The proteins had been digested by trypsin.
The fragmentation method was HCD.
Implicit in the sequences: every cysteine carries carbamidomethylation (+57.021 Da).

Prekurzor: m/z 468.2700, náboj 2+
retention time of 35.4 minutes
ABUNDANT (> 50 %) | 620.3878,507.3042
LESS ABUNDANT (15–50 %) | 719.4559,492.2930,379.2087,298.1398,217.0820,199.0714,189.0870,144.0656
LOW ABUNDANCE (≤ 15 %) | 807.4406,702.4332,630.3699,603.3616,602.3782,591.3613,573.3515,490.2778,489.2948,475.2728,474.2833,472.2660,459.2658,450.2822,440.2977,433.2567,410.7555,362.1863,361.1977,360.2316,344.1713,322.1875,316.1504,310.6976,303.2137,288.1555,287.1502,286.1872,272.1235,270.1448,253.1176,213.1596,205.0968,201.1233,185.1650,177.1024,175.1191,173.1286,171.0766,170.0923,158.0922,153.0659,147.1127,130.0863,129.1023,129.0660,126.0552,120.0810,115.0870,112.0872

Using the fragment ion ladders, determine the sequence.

The precursor at m/z 468.2700 with charge 2+ has a neutral mass of 934.525 Da.

We read the y series from the C-terminus, starting from water plus a proton (19.018):
y1 147.1127: +128.0949 = K
y2 303.2137: +156.1010 = R
y3 450.2822: +147.0685 = F
y4 507.3042: +57.0220 = G
y5 620.3878: +113.0836 = L/I
y6 719.4559: +99.0681 = V
Last y -> MH+ (whole peptide): 216.08 = a gap that could be D + T, or E + S

Start at 1.007 (a proton) and follow the b series from the N-terminus:
b2 217.0820: +216.0747 = a gap that could be D + T, or E + S
b3 316.1504: +99.0684 = V

Partial sequence: <216.0747>VLGFRK. Read L as L or I.

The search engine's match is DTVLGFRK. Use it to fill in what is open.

DT weighs 216.075, for the gap of 216.0747.
The peptide's calculated mass is 934.524 Da.

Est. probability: 99%
Explained peaks: imm R-17 112.0872, imm F 120.0810, y1-18 129.1023, y1-17 130.0863, y1 147.1127, int. TV-28 173.1286, int. GF-28 177.1024, int. VL-28 185.1650, a2 189.0870, b2-18 199.0714, int. TV 201.1233, int. GF 205.0968, int. VL 213.1596, b2 217.0820, y2-17 286.1872, a3 288.1555, b3-18 298.1398, y2 303.2137, y5^2+ 310.6976, b3 316.1504, y6^2+ 360.2316, int. GFR 361.1977, y7^2+ 410.7555, y3-17 433.2567, y3 450.2822, prec-18^2+ 459.2658, int. LGFR 474.2833, y4-18 489.2948, y4-17 490.2778, y4 507.3042, y5-17 603.3616, y5 620.3878, y6-17 702.4332, y6 719.4559